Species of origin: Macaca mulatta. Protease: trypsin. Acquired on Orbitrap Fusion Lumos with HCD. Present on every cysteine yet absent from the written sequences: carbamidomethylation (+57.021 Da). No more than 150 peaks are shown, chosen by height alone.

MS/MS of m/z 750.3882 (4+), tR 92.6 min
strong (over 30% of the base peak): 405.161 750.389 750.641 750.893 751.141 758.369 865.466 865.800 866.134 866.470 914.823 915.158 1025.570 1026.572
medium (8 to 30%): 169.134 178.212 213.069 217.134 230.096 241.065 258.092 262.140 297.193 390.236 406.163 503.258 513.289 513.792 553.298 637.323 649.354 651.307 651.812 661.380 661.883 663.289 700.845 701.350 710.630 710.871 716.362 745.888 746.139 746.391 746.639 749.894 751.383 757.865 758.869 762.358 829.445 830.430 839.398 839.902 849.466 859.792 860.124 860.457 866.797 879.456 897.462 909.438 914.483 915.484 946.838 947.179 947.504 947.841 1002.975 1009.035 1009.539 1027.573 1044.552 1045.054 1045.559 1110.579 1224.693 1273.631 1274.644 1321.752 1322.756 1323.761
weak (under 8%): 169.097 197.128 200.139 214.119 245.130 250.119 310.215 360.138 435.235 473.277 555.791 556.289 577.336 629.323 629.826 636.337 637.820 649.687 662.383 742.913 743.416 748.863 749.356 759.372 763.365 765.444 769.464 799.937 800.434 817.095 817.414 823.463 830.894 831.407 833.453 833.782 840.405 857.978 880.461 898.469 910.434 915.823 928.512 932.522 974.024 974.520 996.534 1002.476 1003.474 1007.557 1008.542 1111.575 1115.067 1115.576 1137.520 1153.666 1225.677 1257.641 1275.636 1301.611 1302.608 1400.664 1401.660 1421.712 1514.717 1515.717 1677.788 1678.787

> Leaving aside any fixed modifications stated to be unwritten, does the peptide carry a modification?
No, there is none to report.

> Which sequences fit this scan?
CPFPLRPDNGFVNYPAKPVLYYKDK (99%)

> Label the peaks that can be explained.
262.140 -> y(2), 390.236 -> y(3), 553.298 -> y(4), 716.362 -> y(5), 829.445 -> y(6), 928.512 -> y(7), 1025.570 -> y(8), 513.289 -> y(8)²⁺, 1153.666 -> y(9), 577.336 -> y(9)²⁺, 1224.693 -> y(10), 1321.752 -> y(11), 661.380 -> y(11)²⁺, 742.913 -> y(12)²⁺, 799.937 -> y(13)²⁺, 849.466 -> y(14)²⁺, 1008.542 -> y(17)²⁺, 865.466 -> y(22)³⁺, 649.354 -> y(22)⁴⁺, 914.483 -> y(23)³⁺, 946.838 -> y(24)³⁺, 258.092 -> b(2), 405.161 -> b(3), 1301.611 -> b(11), 651.307 -> b(11)²⁺, 1400.664 -> b(12), 700.845 -> b(12)²⁺, 1514.717 -> b(13), 757.865 -> b(13)²⁺, 1677.788 -> b(14), 839.398 -> b(14)²⁺, 1007.557 -> y(8)-H2O, 1137.520 -> b(10)-NH3, 830.894 -> b(14)-NH3²⁺, 230.096 -> a(2), 745.888 -> p-H2O⁴⁺, 746.139 -> p-NH3⁴⁺, 750.389 -> p⁴⁺, 169.097 -> int. PA, 169.134 -> int. PV-CO, 197.128 -> int. PV, 200.139 -> int. AK, 214.119 -> int. VN, 217.134 -> int. PF-CO, 245.130 -> int. PF, 297.193 -> int. PAK, 310.215 -> int. PVL, 473.277 -> int. PVLY, 636.337 -> int. PVLYY, 406.163 -> b(3)+i, 513.792 -> y(8)²⁺+i, 651.812 -> b(11)²⁺+i, 661.883 -> y(11)²⁺+i, 662.383 -> y(11)²⁺+2i, 701.350 -> b(12)²⁺+i, 743.416 -> y(12)²⁺+i, 746.391 -> p-NH3⁴⁺+i, 746.639 -> p-NH3⁴⁺+2i, 750.641 -> p⁴⁺+i, 750.893 -> p⁴⁺+2i, 751.141 -> p⁴⁺+3i, 758.369 -> b(13)²⁺+i, 758.869 -> b(13)²⁺+2i, 759.372 -> b(13)²⁺+3i, 800.434 -> y(13)²⁺+i, 839.902 -> b(14)²⁺+i, 840.405 -> b(14)²⁺+2i, 865.800 -> y(22)³⁺+i, 866.134 -> y(22)³⁺+2i, 866.470 -> y(22)³⁺+3i, 914.823 -> y(23)³⁺+i, 915.158 -> y(23)³⁺+2i, 915.484 -> y(23)³⁺+3i, 947.179 -> y(24)³⁺+i, 947.504 -> y(24)³⁺+2i, 947.841 -> y(24)³⁺+3i, 1009.035 -> y(17)²⁺+i, 1009.539 -> y(17)²⁺+2i, 1026.572 -> y(8)+i, 1027.573 -> y(8)+2i, 1302.608 -> b(11)+i, 1322.756 -> y(11)+i, 1323.761 -> y(11)+2i, 1401.660 -> b(12)+i, 1515.717 -> b(13)+i, 1678.787 -> b(14)+i